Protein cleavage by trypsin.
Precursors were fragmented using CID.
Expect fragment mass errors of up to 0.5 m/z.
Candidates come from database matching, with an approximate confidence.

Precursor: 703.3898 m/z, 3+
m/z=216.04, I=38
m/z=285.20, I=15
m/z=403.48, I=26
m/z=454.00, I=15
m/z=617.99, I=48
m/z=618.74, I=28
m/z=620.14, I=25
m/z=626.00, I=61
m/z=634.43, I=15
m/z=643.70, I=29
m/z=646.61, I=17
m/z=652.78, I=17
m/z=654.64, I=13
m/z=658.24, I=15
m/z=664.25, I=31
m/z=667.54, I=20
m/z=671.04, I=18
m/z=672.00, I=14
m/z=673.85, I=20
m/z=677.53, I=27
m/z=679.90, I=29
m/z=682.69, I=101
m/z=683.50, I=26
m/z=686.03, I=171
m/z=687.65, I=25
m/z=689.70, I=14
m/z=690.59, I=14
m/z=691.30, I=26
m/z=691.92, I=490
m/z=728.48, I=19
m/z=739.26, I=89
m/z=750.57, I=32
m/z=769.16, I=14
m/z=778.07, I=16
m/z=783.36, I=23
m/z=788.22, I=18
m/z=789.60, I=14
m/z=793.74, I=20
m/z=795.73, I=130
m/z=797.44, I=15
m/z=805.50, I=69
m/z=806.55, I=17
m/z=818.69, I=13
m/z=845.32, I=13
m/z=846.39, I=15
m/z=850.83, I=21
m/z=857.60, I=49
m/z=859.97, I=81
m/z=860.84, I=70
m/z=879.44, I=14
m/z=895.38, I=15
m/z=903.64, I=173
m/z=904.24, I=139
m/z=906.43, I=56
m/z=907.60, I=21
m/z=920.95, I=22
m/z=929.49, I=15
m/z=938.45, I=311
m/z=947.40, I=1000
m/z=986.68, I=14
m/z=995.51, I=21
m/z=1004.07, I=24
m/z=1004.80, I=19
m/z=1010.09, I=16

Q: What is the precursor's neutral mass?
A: 2107.148 Da, which is the difference m/z − 1.00728 multiplied by 3.

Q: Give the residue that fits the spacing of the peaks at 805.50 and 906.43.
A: A difference of 100.93 is observed; it matches threonine (T), residue mass 101.05.

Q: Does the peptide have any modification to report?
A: No, none to report.

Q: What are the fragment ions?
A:
| m/z | ion |
|---|---|
| 805.50 | y7 |
| 906.43 | y8 |
| 617.99 | y11^2 |
| 682.69 | y12^2 |
| 739.26 | y13^2 |
| 795.73 | y14^2 |
| 859.97 | y15^2 |
| 903.64 | y16^2 |
| 947.40 | y17^2 |
| 1004.07 | y18^2 |
| 216.04 | b2 |
| 691.92 | b13-H2O^2 |
| 938.45 | y17-H2O^2 or y17-NH3^2 |
| 806.55 | y7 isotope |
| 907.60 | y8 isotope |

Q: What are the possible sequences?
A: {"TNSSELLESLKTPTSLLFK": "99%"}

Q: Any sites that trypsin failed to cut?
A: No cut occurred after K11, so the count is 1.